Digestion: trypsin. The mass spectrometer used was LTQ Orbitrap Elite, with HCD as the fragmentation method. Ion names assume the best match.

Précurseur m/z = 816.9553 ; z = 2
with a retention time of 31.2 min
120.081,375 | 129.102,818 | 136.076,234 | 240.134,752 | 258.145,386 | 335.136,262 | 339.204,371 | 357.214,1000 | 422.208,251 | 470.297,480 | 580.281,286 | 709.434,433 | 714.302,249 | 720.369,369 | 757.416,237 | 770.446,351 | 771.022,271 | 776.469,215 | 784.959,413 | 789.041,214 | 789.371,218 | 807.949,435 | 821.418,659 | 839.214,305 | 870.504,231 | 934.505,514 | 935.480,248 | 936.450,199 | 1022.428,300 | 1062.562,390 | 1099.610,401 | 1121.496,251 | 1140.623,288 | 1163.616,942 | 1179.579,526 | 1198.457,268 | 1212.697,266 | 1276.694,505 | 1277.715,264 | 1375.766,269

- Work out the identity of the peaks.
  y4 422.21, y8 720.37, y9 +T 821.42, y10 +L 934.51, y11 +Q 1062.56, y12 +T 1163.62, y13 +I 1276.69, y14 +V 1375.77, b2 +EK 258.15, b3 +V 357.21, b4 +I 470.30, y1-H2O 129.10, y9-CH4SO 757.42, y10-CH4SO 870.50, y12-CH4SO 1099.61, y13-CH4SO 1212.70, b2-H2O 240.13, b3-H2O 339.20, prec-CH4SO++ 784.96, prec-H2O++ 807.95

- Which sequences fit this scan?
  - EKVITQLTGGLAGM[Oxidation]AK - 99%

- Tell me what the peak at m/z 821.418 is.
  The peak at m/z 821.418 belongs to y9, i.e. the last 9 residues (TGGLAGMAK), charge 1+.